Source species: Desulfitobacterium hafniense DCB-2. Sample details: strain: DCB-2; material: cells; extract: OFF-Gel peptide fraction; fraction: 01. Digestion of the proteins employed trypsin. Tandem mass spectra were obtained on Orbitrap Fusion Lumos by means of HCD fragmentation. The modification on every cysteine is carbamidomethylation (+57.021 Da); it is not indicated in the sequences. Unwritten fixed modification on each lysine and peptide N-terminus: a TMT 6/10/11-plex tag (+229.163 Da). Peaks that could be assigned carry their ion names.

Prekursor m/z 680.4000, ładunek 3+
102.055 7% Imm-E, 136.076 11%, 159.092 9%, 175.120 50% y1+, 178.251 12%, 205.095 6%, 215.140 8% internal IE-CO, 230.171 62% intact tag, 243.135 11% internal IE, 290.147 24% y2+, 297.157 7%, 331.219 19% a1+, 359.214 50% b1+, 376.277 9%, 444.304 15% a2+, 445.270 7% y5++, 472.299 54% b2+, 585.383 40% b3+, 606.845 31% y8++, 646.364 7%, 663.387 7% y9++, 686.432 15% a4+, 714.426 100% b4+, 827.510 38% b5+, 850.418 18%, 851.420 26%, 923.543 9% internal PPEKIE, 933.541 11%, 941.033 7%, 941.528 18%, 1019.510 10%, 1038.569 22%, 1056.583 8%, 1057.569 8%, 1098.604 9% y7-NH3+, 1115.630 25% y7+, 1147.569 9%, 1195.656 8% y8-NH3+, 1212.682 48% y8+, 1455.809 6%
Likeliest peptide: EIIELPPEKIEDR - 0.99
Mods: only the fixed ones
Formula: C86[13C]8H157N19[15N]2O28
Monoisotopic mass: 2038.1716 Da
Share of listed intensity explained: 76%
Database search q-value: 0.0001
Source protein: Electron-transferring-flavoprotein dehydrogenase (Dhaf_2774, B8FX79)
Position in protein: 187-199
Organism: Desulfitobacterium hafniense
Observed mass: 2038.178 Da